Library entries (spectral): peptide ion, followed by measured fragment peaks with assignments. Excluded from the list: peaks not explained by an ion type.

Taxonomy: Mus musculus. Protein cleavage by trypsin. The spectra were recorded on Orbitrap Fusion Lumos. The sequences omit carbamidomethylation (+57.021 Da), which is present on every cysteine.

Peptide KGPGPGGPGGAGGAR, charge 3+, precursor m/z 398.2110
127.087	9	GP-CO internal
129.066	9	GA internal
155.082	15	GP internal
158.093	8	y1-NH3
175.120	37	y1
212.104	10	GPG internal
269.126	9	GPGG internal
303.181	14	y3
321.671	22	y8 2+
340.202	15	b4
343.173	14	y4-NH3
360.201	95	y4
366.180	17	PGPGG internal
423.198	14	PGGPGG internal
431.238	19	y5
488.260	39	y6
533.285	15	b7-H2O
545.281	100	y7
551.296	76	b7
762.394	27	b10
Conf.: 0.99